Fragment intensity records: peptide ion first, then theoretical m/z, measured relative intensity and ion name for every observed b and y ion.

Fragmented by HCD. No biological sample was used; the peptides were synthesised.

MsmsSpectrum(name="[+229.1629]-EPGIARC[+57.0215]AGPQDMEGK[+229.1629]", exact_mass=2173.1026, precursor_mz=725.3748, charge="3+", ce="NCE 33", m_z=[359.213, 376.276, 427.258, 433.297, 456.266, 507.274, 513.287, 517.263, 545.774, 562.340, 571.303, 626.371, 683.859, 693.380, 697.408, 739.358, 741.372, 774.877, 806.892, 808.407, 831.419, 859.929, 871.414, 908.456, 936.466, 1033.519, 1090.540, 1161.577, 1321.608], height=[0.75, 0.09, 0.05, 0.26, 0.02, 0.03, 0.03, 0.08, 0.02, 0.09, 0.04, 0.10, 0.05, 0.58, 0.05, 0.02, 0.80, 0.02, 0.02, 0.09, 0.03, 0.03, 0.11, 1.00, 0.02, 0.04, 0.05, 0.02, 0.02], assignment=["b1+", "y1+", "b6++", "y2+", "b2+", "b7++", "b3+", "y7++", "y8++", "y3+", "b9++", "b4+", "b11++", "y4+", "b5+", "y11++", "b12++", "y12++", "b13++", "y5+", "y13++", "y14++", "b14++", "y15++", "y6+", "y7+", "y8+", "y9+", "y10+"])

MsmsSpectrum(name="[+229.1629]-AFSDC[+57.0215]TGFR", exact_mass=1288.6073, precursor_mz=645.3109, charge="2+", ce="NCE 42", m_z=[175.119, 301.207, 322.187, 379.209, 448.276, 480.257, 535.308, 640.287, 650.335, 755.314, 810.365, 842.346, 911.413, 968.435, 989.415], height=[1.00, 0.66, 0.07, 0.17, 0.31, 0.11, 0.23, 0.85, 0.74, 0.04, 0.14, 0.08, 0.08, 0.14, 0.12], assignment=["y1+", "b1+", "y2+", "y3+", "b2+", "y4+", "b3+", "y5+", "b4+", "y6+", "b5+", "y7+", "b6+", "b7+", "y8+"])

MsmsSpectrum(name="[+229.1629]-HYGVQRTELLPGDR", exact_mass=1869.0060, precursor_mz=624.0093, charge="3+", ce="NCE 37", m_z=[175.119, 367.229, 444.220, 485.775, 557.304, 587.314, 592.823, 600.820, 657.362, 670.388, 670.868, 686.382, 713.904, 752.399, 848.454, 900.479], height=[1.00, 0.14, 0.29, 0.07, 0.07, 0.14, 0.07, 0.21, 0.29, 0.14, 0.07, 0.07, 0.29, 0.21, 0.36, 0.14], assignment=["y1+", "b1+", "y4+", "b6++", "y5+", "b3+", "y10++", "b8++", "b9++", "y6+", "y12++", "b4+", "b10++", "y13++", "b13++", "y8+"])

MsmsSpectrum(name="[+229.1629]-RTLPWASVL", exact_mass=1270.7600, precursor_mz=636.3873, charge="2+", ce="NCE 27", m_z=[132.102, 231.170, 318.202, 386.271, 442.271, 477.790, 487.319, 521.306, 570.840, 600.403, 672.372, 883.535, 954.572, 1041.604, 1140.673], height=[0.02, 0.08, 0.02, 0.02, 0.05, 0.14, 0.01, 0.48, 1.00, 0.07, 0.04, 0.03, 0.06, 0.07, 0.01], assignment=["y1+", "y2+", "y3+", "b1+", "b5++", "b6++", "b2+", "b7++", "b8++", "b3+", "y6+", "b5+", "b6+", "b7+", "b8+"])

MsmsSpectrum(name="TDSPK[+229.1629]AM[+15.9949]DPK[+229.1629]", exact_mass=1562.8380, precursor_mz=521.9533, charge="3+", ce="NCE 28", m_z=[217.082, 237.168, 294.681, 304.114, 368.199, 376.276, 379.716, 403.718, 415.234, 473.328, 488.752, 546.266, 582.347, 588.355, 630.873, 674.389, 731.902, 735.391, 758.425, 806.428, 829.462, 1091.524], height=[0.19, 0.14, 0.03, 0.10, 0.08, 0.07, 0.05, 0.05, 0.11, 1.00, 0.23, 0.32, 0.08, 0.41, 0.30, 0.14, 0.01, 0.10, 0.05, 0.04, 0.04, 0.01], assignment=["b2+", "y2++", "y3++", "b3+", "y4++", "y1+", "b5++", "y5++", "b6++", "y2+", "b7++", "b8++", "y6++", "y3+", "y7++", "y8++", "y9++", "y4+", "b5+", "y5+", "b6+", "b8+"])

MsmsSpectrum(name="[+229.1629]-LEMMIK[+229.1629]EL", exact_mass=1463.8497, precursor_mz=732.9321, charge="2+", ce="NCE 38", m_z=[343.254, 472.297, 602.864, 603.337, 618.402, 667.385, 731.486, 734.378, 847.462, 862.527, 993.567, 1122.610], height=[0.67, 0.94, 0.61, 0.79, 0.65, 0.63, 0.38, 1.00, 0.63, 0.39, 0.39, 0.44], assignment=["b1+", "b2+", "b6++", "b3+", "y3+", "b7++", "y4+", "b4+", "b5+", "y5+", "y6+", "y7+"])

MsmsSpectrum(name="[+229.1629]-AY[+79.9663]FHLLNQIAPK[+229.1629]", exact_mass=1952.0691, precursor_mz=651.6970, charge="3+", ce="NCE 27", m_z=[237.168, 376.276, 414.686, 450.279, 471.228, 473.328, 527.770, 544.366, 563.363, 584.791, 648.821, 657.450, 705.363, 740.881, 785.508, 828.364, 899.551, 941.448, 1012.635, 1054.532, 1168.575], height=[0.01, 0.12, 0.29, 0.02, 0.37, 0.80, 0.32, 0.78, 0.02, 0.40, 1.00, 0.35, 0.77, 0.65, 0.10, 0.09, 0.17, 0.05, 0.06, 0.04, 0.02], assignment=["y2++", "y1+", "b4++", "y6++", "b5++", "y2+", "b6++", "y3+", "y8++", "b7++", "b8++", "y4+", "b9++", "b10++", "y5+", "b4+", "y6+", "b5+", "y7+", "b6+", "b7+"])

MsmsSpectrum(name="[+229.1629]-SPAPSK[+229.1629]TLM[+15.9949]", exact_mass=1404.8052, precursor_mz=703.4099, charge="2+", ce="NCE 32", m_z=[166.053, 279.137, 317.202, 414.255, 461.267, 485.292, 513.821, 545.312, 564.345, 620.887, 669.377, 737.443, 824.475, 921.528, 992.565, 1026.635, 1089.618], height=[0.04, 0.01, 1.00, 0.02, 0.12, 0.32, 0.19, 0.16, 0.37, 0.77, 0.04, 0.01, 0.02, 0.20, 0.03, 0.18, 0.37], assignment=["y1+", "y2+", "b1+", "b2+", "y6++", "b3+", "b6++", "y8++", "b7++", "b8++", "b5+", "y4+", "y5+", "y6+", "y7+", "b6+", "y8+"])

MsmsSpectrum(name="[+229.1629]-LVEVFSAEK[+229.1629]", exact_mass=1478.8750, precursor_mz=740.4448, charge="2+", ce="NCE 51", m_z=[343.254, 376.276, 442.323, 505.318, 571.365, 576.355, 663.387, 670.434, 810.456, 817.502, 904.534], height=[1.00, 0.17, 0.45, 0.05, 0.61, 0.04, 0.04, 0.10, 0.02, 0.03, 0.01], assignment=["b1+", "y1+", "b2+", "y2+", "b3+", "y3+", "y4+", "b4+", "y5+", "b5+", "b6+"])

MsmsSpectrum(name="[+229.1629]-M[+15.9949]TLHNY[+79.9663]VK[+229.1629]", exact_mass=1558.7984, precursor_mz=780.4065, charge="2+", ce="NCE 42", m_z=[364.702, 376.276, 377.206, 421.723, 475.344, 478.253, 485.241, 541.784, 591.337, 718.374, 728.396, 832.417, 842.439, 969.476, 1082.560, 1183.607], height=[0.03, 1.00, 0.17, 0.03, 0.38, 0.17, 0.23, 0.05, 0.11, 0.29, 0.06, 0.54, 0.04, 0.28, 0.21, 0.09], assignment=["b4++", "y1+", "b1+", "b5++", "y2+", "b2+", "y5++", "y6++", "b3+", "y3+", "b4+", "y4+", "b5+", "y5+", "y6+", "y7+"])

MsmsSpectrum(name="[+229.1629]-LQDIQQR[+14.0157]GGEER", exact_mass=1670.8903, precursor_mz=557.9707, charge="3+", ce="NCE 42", m_z=[175.119, 304.162, 343.254, 359.186, 423.215, 433.204, 471.313, 487.244, 490.226, 543.786, 547.247, 563.333, 586.340, 601.300, 620.354, 665.329, 684.875, 699.424, 749.397, 827.482, 955.541], height=[0.52, 0.57, 0.21, 0.01, 0.02, 0.02, 0.17, 0.02, 0.06, 0.45, 0.40, 0.01, 1.00, 0.03, 0.04, 0.07, 0.16, 0.16, 0.11, 0.10, 0.03], assignment=["y1+", "y2+", "b1+", "y6++", "y7++", "y3+", "b2+", "y8++", "y4+", "y9++", "y5+", "b7++", "b3+", "y10++", "b9++", "y11++", "b10++", "b4+", "b11++", "b5+", "b6+"])

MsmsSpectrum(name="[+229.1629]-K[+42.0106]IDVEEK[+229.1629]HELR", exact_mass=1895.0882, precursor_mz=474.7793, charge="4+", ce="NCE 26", m_z=[175.119, 200.642, 257.184, 277.656, 288.203, 304.526, 314.697, 347.540, 364.231, 390.554, 400.276, 417.246, 423.577, 428.753, 456.285, 461.919, 493.957, 499.614, 513.360, 520.806, 536.971, 554.305, 574.666, 585.327, 628.387, 634.862, 671.903, 692.375, 727.455, 748.917, 856.498, 985.540], height=[0.04, 0.04, 0.01, 0.14, 0.13, 0.08, 0.27, 0.10, 0.03, 0.08, 0.22, 0.10, 1.00, 0.02, 0.19, 0.05, 0.09, 0.01, 0.12, 0.48, 0.12, 0.14, 0.02, 0.64, 0.61, 0.21, 0.10, 0.13, 0.10, 0.02, 0.04, 0.02], assignment=["y1+", "b1++", "b2++", "y4++", "y2+", "y5+++", "b3++", "y6+++", "b4++", "y7+++", "b1+", "y3+", "y8+++", "b5++", "y5++", "y9+++", "b8+++", "y10+++", "b2+", "y6++", "b9+++", "y4+", "b10+++", "y7++", "b3+", "y8++", "b7++", "y9++", "b4+", "y10++", "b5+", "b6+"])

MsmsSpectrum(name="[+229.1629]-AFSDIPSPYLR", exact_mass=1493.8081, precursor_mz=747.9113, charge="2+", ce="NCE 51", m_z=[175.119, 288.203, 301.207, 448.276, 451.266, 535.308, 548.319, 650.335, 732.404, 763.419, 845.488, 860.472, 947.504], height=[0.42, 0.05, 0.45, 0.13, 0.02, 0.09, 0.07, 1.00, 0.04, 0.08, 0.06, 0.01, 0.02], assignment=["y1+", "y2+", "b1+", "b2+", "y3+", "b3+", "y4+", "b4+", "y6+", "b5+", "y7+", "b6+", "b7+"])

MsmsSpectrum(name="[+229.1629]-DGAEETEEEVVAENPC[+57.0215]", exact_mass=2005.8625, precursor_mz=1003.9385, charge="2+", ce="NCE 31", m_z=[179.048, 276.101, 345.197, 390.144, 473.256, 590.224, 602.298, 731.341, 832.389, 961.431, 1090.474, 1219.516, 1318.585, 1417.653, 1488.690, 1617.733, 1731.776], height=[0.17, 1.00, 0.04, 0.12, 0.02, 0.02, 0.05, 0.07, 0.07, 0.09, 0.07, 0.17, 0.13, 0.08, 0.03, 0.03, 0.02], assignment=["y1+", "y2+", "b1+", "y3+", "b3+", "y5+", "b4+", "b5+", "b6+", "b7+", "b8+", "b9+", "b10+", "b11+", "b12+", "b13+", "b14+"])